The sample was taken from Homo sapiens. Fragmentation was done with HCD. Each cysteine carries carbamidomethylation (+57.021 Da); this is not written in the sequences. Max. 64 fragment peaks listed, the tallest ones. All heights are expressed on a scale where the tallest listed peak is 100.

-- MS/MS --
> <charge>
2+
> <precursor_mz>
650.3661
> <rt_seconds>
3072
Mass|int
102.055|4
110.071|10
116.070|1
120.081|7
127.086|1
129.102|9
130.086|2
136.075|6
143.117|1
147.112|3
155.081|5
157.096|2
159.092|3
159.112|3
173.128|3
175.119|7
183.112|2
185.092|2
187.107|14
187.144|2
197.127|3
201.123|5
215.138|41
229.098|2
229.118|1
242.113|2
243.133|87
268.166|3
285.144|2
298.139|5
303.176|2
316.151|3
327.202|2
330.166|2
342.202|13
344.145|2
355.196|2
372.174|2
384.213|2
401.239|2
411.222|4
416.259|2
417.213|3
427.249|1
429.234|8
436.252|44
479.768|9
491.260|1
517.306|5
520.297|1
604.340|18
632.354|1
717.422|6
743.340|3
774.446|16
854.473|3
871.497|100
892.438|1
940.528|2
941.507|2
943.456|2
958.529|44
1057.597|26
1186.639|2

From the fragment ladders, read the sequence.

Precursor m/z 650.3661 at 2+ works out to 1298.718 Da neutral mass.

The y series goes from the C-terminus, and its starting value is water plus a proton (19.018):
y1 175.119: +156.101 = R
y2 303.176: +128.057 = Q
y3 416.259: +113.083 = L/I
y4 517.306: +101.047 = T
y5 604.340: +87.034 = S
y6 717.422: +113.082 = L/I
y7 774.446: +57.024 = G
y8 871.497: +97.051 = P
y9 958.529: +87.032 = S
y10 1057.597: +99.068 = V
y11 1186.639: +129.042 = E
What is left from the last y ion to MH+: 113.09 = L/I

The b series goes from the N-terminus, and its starting value is a proton (1.007):
b2 243.133: +242.126 = a gap that could be E + L/I, or K + N
b3 342.202: +99.069 = V
b4 429.234: +87.032 = S

Sequence matched: LEVSPGLSTLQR (theoretical mass 1298.719 Da). Note that the steps do not separate L from I.

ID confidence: 99%
Fragment assignments:
175.119	y1
303.176	y2
416.259	y3
517.306	y4
604.340	y5
717.422	y6
774.446	y7
871.497	y8
436.252	y8++
958.529	y9
479.768	y9++
1057.597	y10
1186.639	y11
243.133	b2
342.202	b3
429.234	b4
854.473	y8-NH3
427.249	y8-H2O++
941.507	y9-NH3
520.297	y10-H2O++
411.222	b4-H2O
215.138	a2
401.239	a4
127.086	internal PG-CO
155.081	internal PG
157.096	internal SP-CO
159.112	internal VS-CO
173.128	internal LS-CO
183.112	internal LS-H2O
185.092	internal SP
187.107	internal VS
201.123	internal LS
229.118	internal EV
242.113	internal SPG
268.166	internal PGL
298.139	internal EVS-H2O
316.151	internal EVS
355.196	internal SPGL
102.055	imm. E